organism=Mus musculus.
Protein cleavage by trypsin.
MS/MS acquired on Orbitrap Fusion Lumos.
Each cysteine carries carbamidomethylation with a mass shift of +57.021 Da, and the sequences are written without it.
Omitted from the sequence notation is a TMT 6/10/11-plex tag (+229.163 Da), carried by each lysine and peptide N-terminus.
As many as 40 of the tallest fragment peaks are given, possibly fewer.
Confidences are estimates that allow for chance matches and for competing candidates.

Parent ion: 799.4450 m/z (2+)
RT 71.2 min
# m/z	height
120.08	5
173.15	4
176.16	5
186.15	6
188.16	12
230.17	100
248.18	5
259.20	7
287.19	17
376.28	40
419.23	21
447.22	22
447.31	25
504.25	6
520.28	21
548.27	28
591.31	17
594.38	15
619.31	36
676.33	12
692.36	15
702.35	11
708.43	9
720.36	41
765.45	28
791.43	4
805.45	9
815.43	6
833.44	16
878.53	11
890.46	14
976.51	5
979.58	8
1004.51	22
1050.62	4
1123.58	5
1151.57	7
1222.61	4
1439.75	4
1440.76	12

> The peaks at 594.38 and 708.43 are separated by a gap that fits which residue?
The gap comes to 114.05. The residue that fits is asparagine (N), residue mass 114.04.

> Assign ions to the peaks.
y1 +K (376.28) | y2 +A (447.31) | y3 +F (594.38) | y4 +N (708.43) | y5 +G (765.45) | y6 +L (878.53) | y7 +T (979.58) | y8 +A (1050.62) | b1 +G (287.19) | b2 +C (447.22) | b3 +T (548.27) | b4 +A (619.31) | b5 +T (720.36) | b6 +L (833.44) | b7 +G (890.46) | b8 +N (1004.51) | b9 +F (1151.57) | b10 +A (1222.61) | b5-H2O (702.35) | b6-H2O (815.43) | a1 (259.20) | a2 (419.23) | a3 (520.28) | a4 (591.31) | a5 (692.36) | a6 (805.45) | a8 (976.51) | a9 (1123.58) | imm F (120.08) | intact tag (230.17)

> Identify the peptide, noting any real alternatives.
GCTATLGNFAK (near certain, 99%)

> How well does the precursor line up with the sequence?
Since the calculated m/z is 799.4423, the error works out to +3.4 ppm.

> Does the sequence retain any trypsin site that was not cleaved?
Zero.

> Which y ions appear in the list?
y1, y2, y3, y4, y5, y6, y7 and y8.